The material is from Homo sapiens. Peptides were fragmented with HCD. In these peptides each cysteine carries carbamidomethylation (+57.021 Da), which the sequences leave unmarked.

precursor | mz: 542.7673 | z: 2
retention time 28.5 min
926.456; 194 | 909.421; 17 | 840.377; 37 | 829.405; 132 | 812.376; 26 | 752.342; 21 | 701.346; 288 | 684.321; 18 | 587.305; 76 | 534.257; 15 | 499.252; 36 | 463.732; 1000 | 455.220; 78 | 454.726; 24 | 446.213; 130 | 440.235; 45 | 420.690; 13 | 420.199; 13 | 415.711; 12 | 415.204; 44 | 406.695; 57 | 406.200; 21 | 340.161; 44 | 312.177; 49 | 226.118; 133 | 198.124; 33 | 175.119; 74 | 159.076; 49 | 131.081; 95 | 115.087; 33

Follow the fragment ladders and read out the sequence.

In neutral form, the 2+ precursor at m/z 542.7673 has a mass of 1083.520 Da.

Beginning at water plus a proton (19.018), read the y ions from the C-terminus:
y1 175.119: +156.101 = R
y2 312.177: +137.058 = H
y3 440.235: +128.058 = Q
y4 587.305: +147.070 = F
y5 701.346: +114.041 = N
y6 829.405: +128.059 = Q
y7 926.456: +97.051 = P
Final y -> MH+: 158.07 = possibly A + S, or G + T

Putting the steps together: [gap 158.07]PQNFQHR. This is not a full sequence.

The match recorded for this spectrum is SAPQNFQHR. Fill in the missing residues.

SA weighs 158.069, for the gap of 158.07.
Calculated mass 1083.521 Da; observed 1083.520 Da.

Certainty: very high
Peak identities: {"a(2)+": 131.08, "b(2)+": 159.08, "y(1)+": 175.12, "internal-PQ-CO": 198.12, "internal-PQ": 226.12, "y(2)+": 312.18, "internal-PQN": 340.16, "y(6)-NH3++": 406.70, "y(6)++": 415.20, "y(3)+": 440.24, "y(7)-NH3++": 455.22, "y(7)++": 463.73, "y(8)++": 499.25, "prec-NH3++": 534.26, "y(4)+": 587.31, "y(5)-NH3+": 684.32, "y(5)+": 701.35, "internal-PQNFQH": 752.34, "y(6)-NH3+": 812.38, "y(6)+": 829.41, "y(7)+": 926.46}